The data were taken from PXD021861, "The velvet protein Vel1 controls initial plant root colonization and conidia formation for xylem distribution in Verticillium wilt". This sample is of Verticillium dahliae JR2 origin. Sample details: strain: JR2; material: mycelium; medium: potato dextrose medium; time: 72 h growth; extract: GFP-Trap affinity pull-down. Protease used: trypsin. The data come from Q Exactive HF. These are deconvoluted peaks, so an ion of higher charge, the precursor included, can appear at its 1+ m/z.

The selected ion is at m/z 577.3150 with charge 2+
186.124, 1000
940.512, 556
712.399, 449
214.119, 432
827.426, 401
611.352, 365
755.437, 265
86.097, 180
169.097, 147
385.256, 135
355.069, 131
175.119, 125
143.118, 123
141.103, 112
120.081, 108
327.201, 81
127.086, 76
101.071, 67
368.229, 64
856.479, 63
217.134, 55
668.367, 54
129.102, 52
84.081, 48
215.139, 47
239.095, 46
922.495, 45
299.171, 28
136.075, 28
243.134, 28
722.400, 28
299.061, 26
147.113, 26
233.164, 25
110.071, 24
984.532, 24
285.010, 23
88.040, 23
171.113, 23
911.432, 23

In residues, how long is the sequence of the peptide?
It has 10 residues.

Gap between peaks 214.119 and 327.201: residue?
Gap: 113.082 | Match: leucine or isoleucine (L/I) | Residue mass: 113.084

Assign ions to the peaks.
175.119 [y1], 385.256 [y3], 611.352 [y5], 712.399 [y6], 827.426 [y7], 940.512 [y8], 214.119 [b2], 327.201 [b3], 368.229 [y3-17], 922.495 [y8-18], 186.124 [a2], 86.097 [immonium L/I], 88.040 [immonium D]

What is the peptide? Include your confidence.
NVLDTPEPLR [99%]